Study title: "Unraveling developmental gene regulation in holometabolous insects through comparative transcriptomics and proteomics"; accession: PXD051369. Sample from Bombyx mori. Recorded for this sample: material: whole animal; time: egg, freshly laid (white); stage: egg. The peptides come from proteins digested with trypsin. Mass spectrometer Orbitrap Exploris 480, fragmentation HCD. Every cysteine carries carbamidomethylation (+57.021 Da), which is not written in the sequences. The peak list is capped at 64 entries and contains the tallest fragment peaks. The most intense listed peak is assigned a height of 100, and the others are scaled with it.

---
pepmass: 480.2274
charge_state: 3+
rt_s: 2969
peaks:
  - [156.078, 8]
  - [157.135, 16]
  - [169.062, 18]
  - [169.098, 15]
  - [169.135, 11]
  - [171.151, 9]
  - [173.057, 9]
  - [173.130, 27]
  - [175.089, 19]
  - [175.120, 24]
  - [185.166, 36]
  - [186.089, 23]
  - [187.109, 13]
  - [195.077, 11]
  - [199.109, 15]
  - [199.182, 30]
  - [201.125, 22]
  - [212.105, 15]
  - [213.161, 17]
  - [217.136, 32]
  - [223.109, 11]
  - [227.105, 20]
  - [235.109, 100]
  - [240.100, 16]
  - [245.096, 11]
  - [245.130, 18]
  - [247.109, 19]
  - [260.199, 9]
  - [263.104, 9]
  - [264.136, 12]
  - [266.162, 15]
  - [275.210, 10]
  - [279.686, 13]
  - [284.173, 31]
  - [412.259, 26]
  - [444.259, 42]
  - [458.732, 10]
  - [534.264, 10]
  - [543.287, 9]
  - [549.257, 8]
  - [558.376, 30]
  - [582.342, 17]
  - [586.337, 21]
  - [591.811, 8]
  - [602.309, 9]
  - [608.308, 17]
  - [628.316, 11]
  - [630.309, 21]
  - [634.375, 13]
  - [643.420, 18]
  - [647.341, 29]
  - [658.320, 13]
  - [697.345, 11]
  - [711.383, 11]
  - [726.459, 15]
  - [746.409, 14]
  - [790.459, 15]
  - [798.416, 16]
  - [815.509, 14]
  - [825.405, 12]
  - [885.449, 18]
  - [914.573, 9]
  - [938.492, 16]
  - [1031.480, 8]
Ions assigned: 235.11 = a2, 245.10 = b2-18, 263.10 = b2, 266.16 = y2-18, 284.17 = y2, 582.34 = y5, 711.38 = y6, 798.42 = y7, 885.45 = y8, 1031.48 = y9-17
Leading candidate: DFQYSSEANIHK (almost certain, 99%)
Modifications: none | Formula: C63H91N17O22 | Theoretical neutral mass: 1437.6525 Da | Backbone bonds with an ion: 6 of 11 | Order not shown by the fragments: D1-F2, Q3-Y4, A8-I10, H11-K12